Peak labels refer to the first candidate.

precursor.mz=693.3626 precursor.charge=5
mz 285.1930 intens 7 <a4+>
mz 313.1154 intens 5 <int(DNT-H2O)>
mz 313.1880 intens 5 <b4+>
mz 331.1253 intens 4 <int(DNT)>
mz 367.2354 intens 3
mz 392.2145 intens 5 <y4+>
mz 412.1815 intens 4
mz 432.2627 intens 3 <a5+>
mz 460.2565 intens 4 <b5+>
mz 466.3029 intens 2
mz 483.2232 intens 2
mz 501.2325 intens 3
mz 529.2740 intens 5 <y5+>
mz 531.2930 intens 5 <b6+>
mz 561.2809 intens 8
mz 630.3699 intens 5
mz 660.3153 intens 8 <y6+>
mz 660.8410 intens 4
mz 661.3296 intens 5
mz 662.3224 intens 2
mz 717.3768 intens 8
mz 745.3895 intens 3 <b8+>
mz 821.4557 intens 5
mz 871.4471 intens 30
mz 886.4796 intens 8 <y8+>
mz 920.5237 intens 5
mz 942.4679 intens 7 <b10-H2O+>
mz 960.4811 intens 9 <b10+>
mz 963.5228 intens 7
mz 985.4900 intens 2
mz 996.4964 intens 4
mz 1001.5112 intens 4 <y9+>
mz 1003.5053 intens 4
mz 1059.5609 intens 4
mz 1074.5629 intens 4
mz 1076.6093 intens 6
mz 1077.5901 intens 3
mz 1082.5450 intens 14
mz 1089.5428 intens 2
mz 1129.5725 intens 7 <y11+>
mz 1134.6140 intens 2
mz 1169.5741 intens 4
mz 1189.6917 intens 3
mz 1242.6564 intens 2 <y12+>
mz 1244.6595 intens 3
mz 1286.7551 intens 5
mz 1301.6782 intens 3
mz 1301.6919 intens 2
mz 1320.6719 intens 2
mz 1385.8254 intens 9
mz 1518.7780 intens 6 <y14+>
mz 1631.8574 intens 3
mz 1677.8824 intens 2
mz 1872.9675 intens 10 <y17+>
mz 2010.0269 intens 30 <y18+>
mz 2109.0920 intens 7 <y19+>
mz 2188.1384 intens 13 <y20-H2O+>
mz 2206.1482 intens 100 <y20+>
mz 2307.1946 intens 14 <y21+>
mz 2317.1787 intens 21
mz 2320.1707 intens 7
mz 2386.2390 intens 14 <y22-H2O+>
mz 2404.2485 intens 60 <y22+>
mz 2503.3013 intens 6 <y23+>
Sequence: AGALFAVDNTVPTPVHTRPFELGADLIMHSGTK - 99%
Modifications: none
Calculated monoisotopic mass: 3461.7766 Da
Precursor error: +0.0 ppm
Cleavages seen: 19 of 32
Residues the ladder does not order: A1-L4, V7-D8, N9-T10, T17-P19, F20-E21, G23-A24, S30-K33

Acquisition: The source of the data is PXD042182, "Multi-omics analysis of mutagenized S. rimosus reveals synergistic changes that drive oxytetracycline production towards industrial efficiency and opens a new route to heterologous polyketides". Sample from Streptomyces rimosus subsp. rimosus. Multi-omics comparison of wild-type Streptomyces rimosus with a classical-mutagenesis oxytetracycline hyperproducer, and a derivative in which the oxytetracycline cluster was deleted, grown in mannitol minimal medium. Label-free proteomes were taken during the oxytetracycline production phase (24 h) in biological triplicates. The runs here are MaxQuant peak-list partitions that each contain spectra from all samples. Recorded for this sample: material: cells. Digestion protease: trypsin. The instrument in this experiment was Q Exactive HF. Where isotope peaks gave a fragment's charge, it was converted to its singly charged m/z.